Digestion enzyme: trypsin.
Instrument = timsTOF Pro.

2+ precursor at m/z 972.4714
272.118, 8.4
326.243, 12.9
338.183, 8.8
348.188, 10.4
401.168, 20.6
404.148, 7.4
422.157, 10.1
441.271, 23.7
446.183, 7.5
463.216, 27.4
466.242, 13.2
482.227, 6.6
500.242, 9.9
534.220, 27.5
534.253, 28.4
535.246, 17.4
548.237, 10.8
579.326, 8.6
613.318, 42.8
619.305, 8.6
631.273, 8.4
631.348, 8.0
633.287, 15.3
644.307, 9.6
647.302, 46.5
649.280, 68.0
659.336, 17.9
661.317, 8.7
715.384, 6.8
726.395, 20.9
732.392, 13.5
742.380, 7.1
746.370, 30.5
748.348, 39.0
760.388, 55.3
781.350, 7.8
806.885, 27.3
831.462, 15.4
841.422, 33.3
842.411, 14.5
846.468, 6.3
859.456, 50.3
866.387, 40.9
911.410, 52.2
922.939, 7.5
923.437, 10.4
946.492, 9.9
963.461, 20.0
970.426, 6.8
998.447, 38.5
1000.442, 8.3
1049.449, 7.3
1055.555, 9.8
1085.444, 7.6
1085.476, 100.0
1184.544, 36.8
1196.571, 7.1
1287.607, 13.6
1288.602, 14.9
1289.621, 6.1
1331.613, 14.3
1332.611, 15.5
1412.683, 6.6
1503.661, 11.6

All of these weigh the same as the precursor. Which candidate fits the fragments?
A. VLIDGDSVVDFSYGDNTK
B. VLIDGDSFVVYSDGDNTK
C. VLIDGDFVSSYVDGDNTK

C, that is, VLIDGDFVSSYVDGDNTK.

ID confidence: 0.99
Peaks accounted for:
b3	326.24
internal-IDGD	401.17
b4	441.27
y5	534.25
b6	613.32
y6-H2O	631.27
y6	649.28
a7	732.39
b7-H2O	742.38
y7	748.35
b7	760.39
a8	831.46
b8	859.46
y16^2	866.39
y8	911.41
y17^2	922.94
y17^2 iso1	923.44
b9	946.49
parent-H2O^2	963.46
y9	998.45
y10	1085.48
y11	1184.54
y12	1331.61
y12 iso1	1332.61
y14	1503.66